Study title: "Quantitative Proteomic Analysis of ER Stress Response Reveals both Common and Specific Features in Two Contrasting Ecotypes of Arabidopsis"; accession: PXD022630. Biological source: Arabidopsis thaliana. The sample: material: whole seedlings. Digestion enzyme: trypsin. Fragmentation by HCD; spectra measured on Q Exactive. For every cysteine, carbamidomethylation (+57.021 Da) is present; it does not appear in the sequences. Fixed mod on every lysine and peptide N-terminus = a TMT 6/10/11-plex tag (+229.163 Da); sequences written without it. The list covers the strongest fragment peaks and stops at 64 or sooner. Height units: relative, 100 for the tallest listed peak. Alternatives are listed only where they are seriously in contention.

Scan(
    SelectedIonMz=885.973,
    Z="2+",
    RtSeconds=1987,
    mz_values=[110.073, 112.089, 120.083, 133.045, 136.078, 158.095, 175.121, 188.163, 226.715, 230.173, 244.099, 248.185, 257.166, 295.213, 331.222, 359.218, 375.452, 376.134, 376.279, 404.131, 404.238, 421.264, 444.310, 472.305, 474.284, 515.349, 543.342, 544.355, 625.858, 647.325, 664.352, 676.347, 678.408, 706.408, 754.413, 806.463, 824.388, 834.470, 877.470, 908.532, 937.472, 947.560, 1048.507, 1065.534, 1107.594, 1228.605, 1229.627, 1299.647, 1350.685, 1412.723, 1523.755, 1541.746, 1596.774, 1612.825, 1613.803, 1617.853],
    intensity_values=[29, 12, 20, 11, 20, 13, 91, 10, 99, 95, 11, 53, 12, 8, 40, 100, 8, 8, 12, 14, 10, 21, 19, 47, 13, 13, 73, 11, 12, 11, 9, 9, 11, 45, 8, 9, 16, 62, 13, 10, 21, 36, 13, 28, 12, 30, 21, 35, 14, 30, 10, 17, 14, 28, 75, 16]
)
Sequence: ELAYQICNEFVR
Confidence: confident
Not ruled out: none found
PTMs: only the fixed ones; Theoretical neutral mass: 1769.8973 Da; Explained intensity: 70%; Cleavages seen: 9 of 11; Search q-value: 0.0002; Measured neutral mass: 1769.931 Da
Peak identities:
| m/z | ion |
|---|---|
| 112.09 | Imm-R-NH3 |
| 120.08 | Imm-F |
| 133.05 | Imm-C(cam) |
| 136.08 | Imm-Y |
| 158.10 | y1-NH3+ |
| 175.12 | y1+ |
| 230.17 | tag ion |
| 244.10 | int. NE |
| 257.17 | y2-NH3+ |
| 331.22 | a1+ |
| 359.22 | b1+ |
| 404.13 | int. CNE |
| 404.24 | y3-NH3+ |
| 421.26 | y3+ |
| 444.31 | a2+ |
| 472.31 | b2+ |
| 515.35 | a3+ |
| 543.34 | b3+ |
| 544.36 | b3+ isotope |
| 647.33 | y5-NH3+ |
| 664.35 | y5+ |
| 678.41 | a4+ |
| 706.41 | b4+ |
| 824.39 | y6+ |
| 834.47 | b5+ |
| 877.47 | parent-NH3++ |
| 937.47 | y7+ |
| 947.56 | b6+ |
| 1048.51 | y8-NH3+ |
| 1065.53 | y8+ |
| 1107.59 | b7+ |
| 1228.61 | y9+ |
| 1229.63 | y9+ isotope |
| 1299.65 | y10+ |
| 1350.69 | b9+ |
| 1412.72 | y11+ |